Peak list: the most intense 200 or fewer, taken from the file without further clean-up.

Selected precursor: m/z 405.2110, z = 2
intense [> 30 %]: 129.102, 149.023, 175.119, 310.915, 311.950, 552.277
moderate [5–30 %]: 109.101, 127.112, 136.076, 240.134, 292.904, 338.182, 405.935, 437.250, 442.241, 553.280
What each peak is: y1 +R (175.119) | y2 +Y (338.182) | y3 +V (437.250) | y4 +D (552.277) | b3-H2O (240.134) | imm. Y (136.076) | y4 M+1 (553.280)
Best hit: GSLDVYR [99%]
Elemental formula: C35H56N10O12; Calculated mass: 808.4079 Da; Precursor error: -0.6 ppm; Matched intensity: 38%; Bond coverage: 4 of 6; Source protein: Dual specificity mitogen-activated protein kinase kinase 5 (Map2k5, Q62862); Residues: 247-253; Taxon: Rattus norvegicus; Residues the ladder does not order: G1-L3

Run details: Derived from Rattus norvegicus. The proteins had been digested by trypsin.